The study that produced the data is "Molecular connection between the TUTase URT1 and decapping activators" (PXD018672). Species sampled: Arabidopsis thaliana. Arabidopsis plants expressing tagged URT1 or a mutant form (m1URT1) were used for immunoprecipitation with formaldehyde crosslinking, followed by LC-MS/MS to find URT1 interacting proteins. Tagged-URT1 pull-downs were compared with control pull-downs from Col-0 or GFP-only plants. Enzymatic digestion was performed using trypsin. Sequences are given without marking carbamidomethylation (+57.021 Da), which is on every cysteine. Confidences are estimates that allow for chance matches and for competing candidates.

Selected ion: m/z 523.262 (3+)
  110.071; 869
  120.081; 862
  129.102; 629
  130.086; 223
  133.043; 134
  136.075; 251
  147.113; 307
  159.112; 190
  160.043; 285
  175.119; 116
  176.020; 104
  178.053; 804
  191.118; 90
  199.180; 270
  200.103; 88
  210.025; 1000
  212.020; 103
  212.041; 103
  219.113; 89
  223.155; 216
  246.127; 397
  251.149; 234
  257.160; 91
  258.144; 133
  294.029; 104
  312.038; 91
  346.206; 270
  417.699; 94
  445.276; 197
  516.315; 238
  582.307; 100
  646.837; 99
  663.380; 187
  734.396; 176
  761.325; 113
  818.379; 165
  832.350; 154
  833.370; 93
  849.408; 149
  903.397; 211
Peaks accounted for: [(110.07, "imm(H)"), (129.10, "y1-H2O"), (130.09, "y1-NH3"), (133.04, "imm(C(cam))"), (147.11, "y1"), (223.16, "a2"), (251.15, "b2"), (417.70, "b7 2+"), (582.31, "b5"), (734.40, "y6"), (849.41, "y7")]
Possible identities:
1) HLLSMHDAICKDK (90%)
Mods: only the fixed ones
Calculated monoisotopic mass: 1566.7647 Da
Matched intensity: 31%
Backbone bonds with an ion: 5 of 12
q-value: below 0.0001